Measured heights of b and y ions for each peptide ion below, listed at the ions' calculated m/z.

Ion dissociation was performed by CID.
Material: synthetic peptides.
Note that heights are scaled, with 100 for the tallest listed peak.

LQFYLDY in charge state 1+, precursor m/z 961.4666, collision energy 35
297.108	1	y2+
389.218	13	b3+
410.192	6	y3+
552.282	27	b4+
573.255	10	y4+
665.366	46	b5+
720.324	37	y5+
780.393	100	b6+
848.383	3	y6+

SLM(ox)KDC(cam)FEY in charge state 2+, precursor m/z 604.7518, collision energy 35
182.081	13	y1+
201.123	7	b2+
311.124	8	y2+
348.159	5	b3+
431.176	2	y6++
449.694	9	b7++
458.192	9	y3+
476.254	7	b4+
504.694	45	y7++
514.215	100	b8++
561.236	6	y8++
591.281	6	b5+
618.223	2	y4+
733.250	7	y5+
751.311	13	b6+
861.345	20	y6+
898.380	35	b7+
1008.380	41	y7+
1027.422	61	b8+

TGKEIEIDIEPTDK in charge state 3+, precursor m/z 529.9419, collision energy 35
230.624	4	y4++
262.140	3	y2+
265.153	2	b5++
287.171	4	b3+
295.145	2	y5++
329.674	11	b6++
351.687	17	y6++
363.187	7	y3+
386.216	29	b7++
409.201	26	y7++
416.214	6	b4+
443.729	72	b8++
460.240	98	y4+
465.743	63	y8++
500.271	37	b9++
564.793	38	b10++
586.806	2	y10++
589.283	100	y5+
613.319	3	b11++
651.327	1	y11++
658.341	73	b6+
663.843	3	b12++
702.367	57	y6+
715.375	5	y12++
721.357	6	b13++
743.885	3	y13++
771.425	31	b7+
817.394	69	y7+
886.452	48	b8+
930.478	10	y8+
999.536	5	b9+
1128.578	2	b10+

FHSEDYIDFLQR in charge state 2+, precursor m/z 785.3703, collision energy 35
285.135	45	b2+
303.178	3	y2+
372.167	6	b3+
416.262	5	y3+
501.209	3	b4+
563.330	41	y4+
616.236	12	b5+
678.357	25	y5+
711.836	33	y11++
779.299	2	b6+
791.441	9	y6+
892.384	15	b7+
954.504	26	y7+
1007.411	20	b8+
1069.531	17	y8+
1154.479	5	b9+
1198.574	26	y9+
1267.563	15	b10+
1285.606	100	y10+
1395.622	4	b11+

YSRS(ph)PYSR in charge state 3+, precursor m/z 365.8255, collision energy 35
175.119	5	y1+
204.106	1	b3++
213.111	2	y3++
251.103	5	b2+
262.151	100	y2+
287.605	36	b4++
336.131	4	b5++
345.136	5	y5++
407.204	3	b3+
417.663	52	b6++
423.187	22	y6++
425.214	11	y3+
461.179	5	b7++
466.703	76	y7++
522.267	18	y4+
574.202	13	b4+
671.255	1	b5+

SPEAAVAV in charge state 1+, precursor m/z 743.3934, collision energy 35
314.135	2	b3+
385.172	4	b4+
456.209	25	b5+
555.277	100	b6+
626.314	73	b7+

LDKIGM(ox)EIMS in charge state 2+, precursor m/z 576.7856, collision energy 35
229.118	6	b2+
237.090	16	y2+
350.174	2	y3+
357.213	10	b3+
402.202	12	b7++
458.744	24	b8++
462.730	14	y8++
470.297	20	b4+
479.217	8	y4+
520.244	33	y9++
524.264	100	b9++
527.319	8	b5+
626.252	4	y5+
674.354	8	b6+
683.274	6	y6+
796.358	12	y7+
803.397	8	b7+
916.481	51	b8+
924.453	10	y8+
1039.480	2	y9+
1047.521	4	b9+

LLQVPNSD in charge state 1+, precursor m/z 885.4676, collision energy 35
335.120	1	y3+
355.234	11	b3+
432.173	100	y4+
454.302	20	b4+
531.241	18	y5+
659.299	13	y6+
665.398	7	b6+
752.430	28	b7+
772.384	5	y7+

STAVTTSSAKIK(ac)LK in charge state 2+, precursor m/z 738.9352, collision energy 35
260.197	11	y2+
359.193	8	b4+
415.279	2	y7++
430.302	24	y3+
458.795	1	y8++
460.240	6	b5+
509.319	6	y9++
524.288	1	b11++
543.386	24	y4+
559.843	38	y10++
561.288	3	b6+
609.340	31	b12++
644.895	32	y12++
648.320	4	b7+
665.882	6	b13++
671.481	20	y5+
695.419	7	y13++
742.519	1	y6+
806.389	3	b9+
829.551	36	y7+
916.583	60	y8+
934.484	1	b10+
1017.630	70	y9+
1047.568	22	b11+
1118.678	100	y10+
1217.674	29	b12+
1288.783	3	y12+
1330.758	19	b13+

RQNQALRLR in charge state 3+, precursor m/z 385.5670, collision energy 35
175.119	43	y1+
200.109	7	b3++
264.138	10	b4++
279.198	7	y4++
285.167	13	b2+
288.203	20	y2+
299.656	10	b5++
314.716	13	y5++
356.198	10	b6++
378.746	40	y6++
399.210	20	b3+
434.249	53	b7++
435.767	23	y7++
444.304	3	y3+
490.791	100	b8++
499.796	53	y8++
527.268	20	b4+
557.388	7	y4+
598.306	13	b5+
711.390	3	b6+

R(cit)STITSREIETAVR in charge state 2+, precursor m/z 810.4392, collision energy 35
274.187	2	y2+
345.224	6	y3+
346.172	2	b3+
402.222	6	b7++
446.272	100	y4+
466.743	1	b8++
523.285	2	b9++
530.791	4	y9++
560.304	2	b5+
575.315	11	y5+
581.315	6	y10++
587.807	2	b10++
637.857	6	y11++
638.331	7	b11++
647.336	1	b6+
673.849	2	b12++
688.399	59	y6+
723.383	17	b13++
731.897	84	y13++
803.437	8	b7+
817.441	14	y7+
932.480	13	b8+
1045.564	7	b9+
1060.575	3	y9+
1161.622	2	y10+
1174.606	60	b10+
1275.654	4	b11+
1346.691	5	b12+
1375.754	6	y12+
1445.759	37	b13+
1462.786	1	y13+